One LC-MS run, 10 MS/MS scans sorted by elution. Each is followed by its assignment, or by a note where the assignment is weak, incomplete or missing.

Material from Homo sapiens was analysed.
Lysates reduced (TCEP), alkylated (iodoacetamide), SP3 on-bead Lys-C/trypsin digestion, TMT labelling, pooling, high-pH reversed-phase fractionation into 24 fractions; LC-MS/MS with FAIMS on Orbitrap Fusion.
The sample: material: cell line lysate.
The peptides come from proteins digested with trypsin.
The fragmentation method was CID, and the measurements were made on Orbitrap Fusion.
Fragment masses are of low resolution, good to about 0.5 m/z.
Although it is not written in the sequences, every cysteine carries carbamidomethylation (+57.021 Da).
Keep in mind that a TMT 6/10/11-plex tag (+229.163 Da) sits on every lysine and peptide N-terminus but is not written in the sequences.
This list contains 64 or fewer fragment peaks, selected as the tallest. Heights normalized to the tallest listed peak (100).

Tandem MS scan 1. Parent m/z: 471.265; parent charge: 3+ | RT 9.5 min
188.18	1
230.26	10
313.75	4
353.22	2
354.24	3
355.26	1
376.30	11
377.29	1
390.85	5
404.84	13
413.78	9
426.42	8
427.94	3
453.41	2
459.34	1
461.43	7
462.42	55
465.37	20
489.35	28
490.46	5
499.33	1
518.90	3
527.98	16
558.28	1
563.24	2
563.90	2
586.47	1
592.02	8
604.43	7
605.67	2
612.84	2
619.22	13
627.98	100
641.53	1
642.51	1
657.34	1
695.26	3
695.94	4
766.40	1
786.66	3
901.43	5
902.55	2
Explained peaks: 376.30 = y1, 377.29 = y1 isotope, 404.84 = b6²⁺, 427.94 = y5²⁺, 462.42 = b7²⁺, 465.37 = prec-H2O³⁺, 489.35 = y2, 490.46 = y2 isotope, 518.90 = b8²⁺, 563.24 = y8²⁺, 604.43 = y3
Assignment: GPSSVEDIK with a sodium ion in place of a proton (+21.982 Da); the site is not settled 90%

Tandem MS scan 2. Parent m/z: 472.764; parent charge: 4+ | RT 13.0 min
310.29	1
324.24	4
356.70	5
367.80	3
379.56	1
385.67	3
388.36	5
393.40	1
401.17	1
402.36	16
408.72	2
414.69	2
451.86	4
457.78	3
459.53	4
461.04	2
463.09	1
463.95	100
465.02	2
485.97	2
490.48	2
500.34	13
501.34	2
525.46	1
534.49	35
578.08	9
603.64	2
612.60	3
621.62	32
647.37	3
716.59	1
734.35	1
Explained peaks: 402.36 = b6-H2O²⁺, 490.48 = y2, 500.34 = b3, 534.49 = y9²⁺, 578.08 = y10²⁺, 621.62 = y11²⁺, 647.37 = b4
Assignment: GNVFSSPT(-18.01)AAGTPNK 65%; alternatively GNVFSS(-18.01)PTAAGTPNK 20%

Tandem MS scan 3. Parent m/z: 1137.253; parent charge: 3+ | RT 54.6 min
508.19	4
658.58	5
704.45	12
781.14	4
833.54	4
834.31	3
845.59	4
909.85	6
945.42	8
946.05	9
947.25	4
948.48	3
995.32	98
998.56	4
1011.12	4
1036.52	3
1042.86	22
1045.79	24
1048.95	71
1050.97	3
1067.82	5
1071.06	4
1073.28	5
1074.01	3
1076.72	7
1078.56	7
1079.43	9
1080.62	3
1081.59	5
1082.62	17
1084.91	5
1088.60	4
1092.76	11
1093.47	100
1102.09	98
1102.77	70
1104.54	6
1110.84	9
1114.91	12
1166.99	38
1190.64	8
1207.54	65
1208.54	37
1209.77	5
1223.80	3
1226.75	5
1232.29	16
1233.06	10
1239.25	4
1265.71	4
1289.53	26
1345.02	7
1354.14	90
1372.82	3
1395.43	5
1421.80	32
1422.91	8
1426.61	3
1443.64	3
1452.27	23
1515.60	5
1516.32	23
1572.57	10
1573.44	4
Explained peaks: 508.19 = y4, 704.45 = y6, 781.14 = b10²⁺, 833.54 = y7, 845.59 = b11²⁺, 945.42 = b13²⁺, 995.32 = b14²⁺, 1045.79 = b15²⁺, 1078.56 = y9, 1102.09 = b16²⁺, 1166.99 = b17²⁺, 1190.64 = y10-NH3, 1207.54 = y10, 1208.54 = y10 isotope, 1232.29 = b18²⁺, 1289.53 = b19²⁺, 1354.14 = b20²⁺, 1421.80 = y12, 1422.91 = y12 isotope, 1572.57 = b24²⁺
Assignment: LSQTSNVDKEEEAVTIEMNEPVQLTF 99%

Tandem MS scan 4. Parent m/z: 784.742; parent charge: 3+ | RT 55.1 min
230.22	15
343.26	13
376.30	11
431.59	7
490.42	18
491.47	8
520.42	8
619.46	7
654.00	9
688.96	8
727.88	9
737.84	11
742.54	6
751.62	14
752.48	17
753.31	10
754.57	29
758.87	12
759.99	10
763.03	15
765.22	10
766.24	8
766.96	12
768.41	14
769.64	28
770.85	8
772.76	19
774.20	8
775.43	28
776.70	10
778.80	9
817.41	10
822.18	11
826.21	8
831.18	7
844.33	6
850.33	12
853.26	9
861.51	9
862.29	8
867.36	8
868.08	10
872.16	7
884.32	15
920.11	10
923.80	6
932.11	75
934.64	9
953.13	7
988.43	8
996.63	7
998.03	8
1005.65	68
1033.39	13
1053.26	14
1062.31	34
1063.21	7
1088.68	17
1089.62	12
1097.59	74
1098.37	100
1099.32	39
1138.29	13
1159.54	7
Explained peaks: 343.26 = b1, 376.30 = y1, 490.42 = b2, 520.42 = y3, 619.46 = y4, 654.00 = y10²⁺, 850.33 = y6, 867.36 = b13²⁺, 932.11 = y15²⁺, 996.63 = y16-H2O²⁺, 1005.65 = y16²⁺, 1088.68 = y8, 1089.62 = y8 isotope, 1159.54 = y9
Assignment: LFPNTMLFASEACVGSK plus a sodium ion in place of a proton (+21.982 Da), site not determined 90%

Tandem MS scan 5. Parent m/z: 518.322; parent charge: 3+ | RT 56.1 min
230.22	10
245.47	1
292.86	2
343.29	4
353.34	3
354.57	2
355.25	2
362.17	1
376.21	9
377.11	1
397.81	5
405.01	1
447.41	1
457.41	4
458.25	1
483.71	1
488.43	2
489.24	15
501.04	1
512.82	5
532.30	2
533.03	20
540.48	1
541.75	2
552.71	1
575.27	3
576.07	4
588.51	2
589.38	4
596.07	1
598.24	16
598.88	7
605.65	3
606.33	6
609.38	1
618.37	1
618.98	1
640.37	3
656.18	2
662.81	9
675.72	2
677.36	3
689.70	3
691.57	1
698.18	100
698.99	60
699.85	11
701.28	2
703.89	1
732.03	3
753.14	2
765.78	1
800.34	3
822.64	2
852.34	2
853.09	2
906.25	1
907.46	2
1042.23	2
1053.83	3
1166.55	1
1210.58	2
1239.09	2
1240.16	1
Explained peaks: 343.29 = b1, 376.21 = y1, 377.11 = y1 isotope, 489.24 = y2, 533.03 = b7²⁺, 588.51 = b3, 589.38 = b8²⁺, 640.37 = y3, 800.34 = b5
Assignment: INMLVIELK, carrying a sodium ion in place of a proton (+21.982 Da) at an undetermined site 40%

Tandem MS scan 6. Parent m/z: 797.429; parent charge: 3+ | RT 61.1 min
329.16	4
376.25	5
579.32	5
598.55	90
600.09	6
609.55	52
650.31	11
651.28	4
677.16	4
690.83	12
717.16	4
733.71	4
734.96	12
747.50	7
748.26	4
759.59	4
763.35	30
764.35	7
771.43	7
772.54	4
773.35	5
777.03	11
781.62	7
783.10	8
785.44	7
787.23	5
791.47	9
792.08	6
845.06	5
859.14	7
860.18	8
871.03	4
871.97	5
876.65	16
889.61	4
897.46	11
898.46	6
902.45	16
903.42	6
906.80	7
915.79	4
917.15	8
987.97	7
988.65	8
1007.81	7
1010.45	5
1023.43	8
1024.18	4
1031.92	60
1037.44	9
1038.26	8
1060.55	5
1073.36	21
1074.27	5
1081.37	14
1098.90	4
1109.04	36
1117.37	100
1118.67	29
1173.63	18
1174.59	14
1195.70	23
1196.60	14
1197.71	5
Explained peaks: 329.16 = b1, 579.32 = b3, 609.55 = b9²⁺, 650.31 = b4, 651.28 = b4 isotope, 690.83 = b10²⁺, 747.50 = b11²⁺, 763.35 = b5, 764.35 = b5 isotope, 791.47 = prec-H2O³⁺, 871.03 = y15²⁺, 897.46 = y8, 898.46 = y8 isotope, 987.97 = y17²⁺, 1010.45 = y9, 1023.43 = b7 or y18-NH3²⁺, 1031.92 = y18²⁺, 1037.44 = b16²⁺, 1073.36 = b17²⁺, 1109.04 = b18²⁺, 1173.63 = y10, 1174.59 = y10 isotope
Assignment: VSYALLFGDYLPQNIQAAR plus a sodium ion in place of a proton (+21.982 Da), site not determined 90%

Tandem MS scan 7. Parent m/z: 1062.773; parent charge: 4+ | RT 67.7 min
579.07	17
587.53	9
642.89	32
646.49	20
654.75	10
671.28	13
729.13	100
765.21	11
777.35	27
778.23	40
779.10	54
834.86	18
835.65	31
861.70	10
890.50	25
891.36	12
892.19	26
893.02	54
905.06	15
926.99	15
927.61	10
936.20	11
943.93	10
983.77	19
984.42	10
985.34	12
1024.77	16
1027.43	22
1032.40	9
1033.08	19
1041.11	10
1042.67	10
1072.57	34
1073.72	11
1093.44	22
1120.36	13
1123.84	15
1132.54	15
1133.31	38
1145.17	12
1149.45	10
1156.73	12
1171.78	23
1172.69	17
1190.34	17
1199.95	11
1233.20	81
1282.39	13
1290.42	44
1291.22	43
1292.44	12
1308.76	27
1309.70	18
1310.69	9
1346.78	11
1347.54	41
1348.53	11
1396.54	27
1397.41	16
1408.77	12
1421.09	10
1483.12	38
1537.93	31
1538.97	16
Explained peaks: 579.07 = b8²⁺, 642.89 = b9²⁺, 646.49 = b4, 671.28 = b10²⁺, 729.13 = b11²⁺, 777.35 = b5, 778.23 = b12²⁺, 834.86 = b13²⁺, 861.70 = y15²⁺, 890.50 = b6, 891.36 = b6 isotope, 936.20 = b15²⁺, 1027.43 = b7, 1032.40 = y18²⁺, 1072.57 = y9, 1073.72 = y9 isotope, 1132.54 = y20²⁺, 1149.45 = b19²⁺, 1156.73 = b8, 1171.78 = y10, 1172.69 = y10 isotope, 1190.34 = b20-H2O²⁺, 1290.42 = y23²⁺, 1308.76 = y11, 1309.70 = y11 isotope, 1346.78 = y24²⁺, 1396.54 = y25²⁺, 1421.09 = b24²⁺
Assignment: DLGMMIHEQGDVIDSIEANVENAEVHVQQANQQLSR with an M+1 precursor 85%

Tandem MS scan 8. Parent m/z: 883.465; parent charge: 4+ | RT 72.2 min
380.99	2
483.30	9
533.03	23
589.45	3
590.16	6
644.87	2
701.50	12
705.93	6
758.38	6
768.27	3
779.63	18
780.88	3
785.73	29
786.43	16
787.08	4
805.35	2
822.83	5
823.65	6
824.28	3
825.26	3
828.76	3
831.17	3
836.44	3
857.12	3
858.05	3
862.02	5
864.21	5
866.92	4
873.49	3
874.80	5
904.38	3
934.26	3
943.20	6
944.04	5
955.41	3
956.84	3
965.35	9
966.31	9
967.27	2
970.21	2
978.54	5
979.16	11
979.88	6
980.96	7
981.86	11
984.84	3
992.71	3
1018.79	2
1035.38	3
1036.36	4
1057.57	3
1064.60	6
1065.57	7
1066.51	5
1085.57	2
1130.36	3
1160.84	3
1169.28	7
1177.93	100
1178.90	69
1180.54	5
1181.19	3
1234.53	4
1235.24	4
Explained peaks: 483.30 = b7²⁺, 533.03 = b8²⁺, 779.63 = y22-H2O³⁺ or b13-H2O²⁺, 785.73 = y22³⁺, 786.43 = y14²⁺, 836.44 = b6, 965.35 = b7, 978.54 = y18²⁺, 1064.60 = b8, 1177.93 = y22²⁺
Assignment: AFADAMEVIPSTLAENAGLNPISTVTELRN(+0.98)R 35%; alternatively AFADAMEVIPSTLAEN(+0.98)AGLNPISTVTELRNR 20%; alternatively AFADAMEVIPSTLAENAGLN(+0.98)PISTVTELRNR 20%

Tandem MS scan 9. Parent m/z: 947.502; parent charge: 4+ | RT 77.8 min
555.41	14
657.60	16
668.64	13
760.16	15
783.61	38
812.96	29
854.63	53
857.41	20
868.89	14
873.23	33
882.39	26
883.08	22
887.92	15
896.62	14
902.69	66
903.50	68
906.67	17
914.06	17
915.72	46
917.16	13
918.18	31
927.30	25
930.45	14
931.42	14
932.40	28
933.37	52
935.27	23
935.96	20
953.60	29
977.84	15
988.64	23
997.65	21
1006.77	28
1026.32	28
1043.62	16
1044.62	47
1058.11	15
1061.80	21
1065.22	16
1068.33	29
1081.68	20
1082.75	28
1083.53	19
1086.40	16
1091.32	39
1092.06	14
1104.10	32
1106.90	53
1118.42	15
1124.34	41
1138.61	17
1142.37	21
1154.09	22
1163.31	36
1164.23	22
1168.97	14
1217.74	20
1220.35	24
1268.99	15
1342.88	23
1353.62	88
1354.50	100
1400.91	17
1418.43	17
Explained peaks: 555.41 = b3, 657.60 = y7 or y18-H2O³⁺, 668.64 = b4, 783.61 = b5, 854.63 = b6, 930.45 = y9, 953.60 = b7, 1043.62 = y10, 1081.68 = b8, 1106.90 = y20²⁺, 1163.31 = y21²⁺, 1217.74 = b10-H2O, 1353.62 = y25²⁺
Assignment: VLIIDAVQPGNILDSFTVCNSHVLCIASVPGAR with a sodium ion in place of a proton (+21.982 Da); the site is not settled 40%

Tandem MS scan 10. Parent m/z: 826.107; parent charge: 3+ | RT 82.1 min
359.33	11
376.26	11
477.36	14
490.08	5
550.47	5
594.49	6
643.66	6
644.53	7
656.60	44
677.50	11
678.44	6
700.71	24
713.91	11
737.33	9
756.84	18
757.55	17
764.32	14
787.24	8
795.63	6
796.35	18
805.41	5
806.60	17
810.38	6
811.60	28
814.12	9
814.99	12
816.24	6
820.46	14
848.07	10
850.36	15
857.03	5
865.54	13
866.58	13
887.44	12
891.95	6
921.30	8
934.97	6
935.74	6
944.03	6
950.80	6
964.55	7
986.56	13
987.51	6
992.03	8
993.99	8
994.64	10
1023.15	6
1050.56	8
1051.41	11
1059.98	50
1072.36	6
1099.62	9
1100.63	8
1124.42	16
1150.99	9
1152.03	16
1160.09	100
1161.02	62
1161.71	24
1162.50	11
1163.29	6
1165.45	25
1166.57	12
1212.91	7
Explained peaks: none made
Assignment: unassigned